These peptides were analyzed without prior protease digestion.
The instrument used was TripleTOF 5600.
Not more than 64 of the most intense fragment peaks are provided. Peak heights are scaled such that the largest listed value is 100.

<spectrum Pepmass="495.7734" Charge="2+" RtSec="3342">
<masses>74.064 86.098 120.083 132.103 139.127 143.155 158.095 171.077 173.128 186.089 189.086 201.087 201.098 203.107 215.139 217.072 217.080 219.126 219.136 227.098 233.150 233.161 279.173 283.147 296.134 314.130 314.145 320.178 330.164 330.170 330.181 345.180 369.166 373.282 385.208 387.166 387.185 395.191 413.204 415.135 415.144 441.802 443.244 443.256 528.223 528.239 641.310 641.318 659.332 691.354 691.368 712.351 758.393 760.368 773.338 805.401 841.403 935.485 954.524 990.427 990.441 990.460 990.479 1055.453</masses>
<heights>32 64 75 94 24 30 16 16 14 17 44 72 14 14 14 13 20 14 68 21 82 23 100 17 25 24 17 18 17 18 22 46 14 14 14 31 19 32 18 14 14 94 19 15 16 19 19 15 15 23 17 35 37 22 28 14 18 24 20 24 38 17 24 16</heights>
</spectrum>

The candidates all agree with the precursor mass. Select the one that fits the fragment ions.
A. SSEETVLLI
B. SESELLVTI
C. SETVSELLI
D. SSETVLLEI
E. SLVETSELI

It is B, SESELLVTI.

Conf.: 99%
Identified fragments: 86.10 -> Imm-L/I, 132.10 -> y1, 189.09 -> a2, 215.14 -> y2-H2O, 217.08 -> b2, 233.15 -> y2, 330.16 -> internal SEL, 415.14 -> b4-H2O, 528.22 -> b5-H2O, 641.32 -> b6-H2O, 659.33 -> b6, 758.39 -> b7